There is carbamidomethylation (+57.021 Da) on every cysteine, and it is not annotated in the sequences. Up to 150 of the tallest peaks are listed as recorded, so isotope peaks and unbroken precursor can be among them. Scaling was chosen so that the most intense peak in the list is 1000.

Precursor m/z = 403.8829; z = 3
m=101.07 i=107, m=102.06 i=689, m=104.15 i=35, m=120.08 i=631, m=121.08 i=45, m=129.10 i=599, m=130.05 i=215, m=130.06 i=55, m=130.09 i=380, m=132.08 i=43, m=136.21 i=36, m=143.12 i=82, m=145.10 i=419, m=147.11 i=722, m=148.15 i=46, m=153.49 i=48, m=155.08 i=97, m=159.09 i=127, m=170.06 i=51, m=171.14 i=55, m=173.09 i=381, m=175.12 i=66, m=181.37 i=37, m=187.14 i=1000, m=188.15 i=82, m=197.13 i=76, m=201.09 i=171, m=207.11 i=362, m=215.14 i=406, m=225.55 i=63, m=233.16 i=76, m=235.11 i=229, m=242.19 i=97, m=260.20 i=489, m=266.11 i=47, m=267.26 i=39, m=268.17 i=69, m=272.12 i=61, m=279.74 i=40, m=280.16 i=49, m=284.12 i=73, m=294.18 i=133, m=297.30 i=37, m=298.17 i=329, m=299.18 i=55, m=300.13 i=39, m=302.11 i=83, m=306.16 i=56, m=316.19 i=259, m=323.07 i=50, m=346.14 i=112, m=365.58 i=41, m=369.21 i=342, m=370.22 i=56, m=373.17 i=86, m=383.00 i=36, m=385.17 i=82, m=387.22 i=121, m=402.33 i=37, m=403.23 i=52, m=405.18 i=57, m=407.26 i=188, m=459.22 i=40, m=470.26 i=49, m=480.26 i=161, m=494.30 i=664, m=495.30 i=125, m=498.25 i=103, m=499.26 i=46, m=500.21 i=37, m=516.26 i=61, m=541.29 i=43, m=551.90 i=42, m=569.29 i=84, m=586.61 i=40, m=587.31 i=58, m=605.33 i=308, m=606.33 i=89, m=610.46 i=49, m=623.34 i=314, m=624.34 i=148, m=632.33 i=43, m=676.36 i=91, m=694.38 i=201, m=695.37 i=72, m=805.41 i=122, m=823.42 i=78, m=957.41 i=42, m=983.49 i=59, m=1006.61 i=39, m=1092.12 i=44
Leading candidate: TLTAEAESFLK
Conf.: 99%
Alternatives: -
Chemical formula: C54H88N12O19
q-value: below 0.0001
Protein: ATP synthase subunit alpha, chloroplastic (atpA, P56757)
Protein positions: 481-491
Precursor neutral mass: 1208.627 Da
Residues whose order the peaks leave open: T1-L2
Annotated peaks: y1 +K (147.11); y2 +L (260.20); y3 +F (407.26); y4 +S (494.30); y5 +E (623.34); y6 +A (694.38); y7 +E (823.42); y9(2+) +TA (498.25); b2 +TL (215.14); b3 +T (316.19); b4 +A (387.22); b5 +E (516.26); y1-H2O (129.10); y1-NH3 (130.09); y2-H2O (242.19); y5-H2O (605.33); y6-H2O (676.36); y7-H2O (805.41); b2-H2O (197.13); b3-H2O (298.17); b4-H2O (369.21); b6-H2O (569.29); a2 (187.14); internal TA-CO (145.10); internal TA-H2O (155.08); internal TA (173.09); internal AE (201.09); internal SF-CO (207.11); internal SF (235.11); internal AEA (272.12); internal TAEA (373.17); immonium E (102.06); immonium F (120.08); immonium F isotope (121.08); a2 isotope (188.15); b3-H2O isotope (299.18); b4-H2O isotope (370.22); y4 isotope (495.30); y5-H2O isotope (606.33); y5 isotope (624.34)

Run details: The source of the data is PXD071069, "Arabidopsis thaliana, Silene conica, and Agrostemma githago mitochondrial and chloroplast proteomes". The study asks how loss of mitochondrial tRNA and ribosomal protein genes has reshaped the mitochondrial translation machinery, by comparing proteomes of purified mitochondria, purified chloroplasts and total leaf tissue across flowering plants with different mitochondrial gene content. Two biological replicates were taken per species and sample type. This subset holds the Arabidopsis thaliana purified chloroplast replicates. Conditions of this sample: organism: Arabidopsis thaliana; strain: Col-0; material: purified chloroplasts from rosette leaves; time: about 9 weeks after sowing; medium: potting mix, short day (10 h light); extract: PreOmics iST lysis, S-trap tryptic digest. The sample was digested using trypsin. The fragmentation method was HCD, and the measurements were made on Q Exactive HF.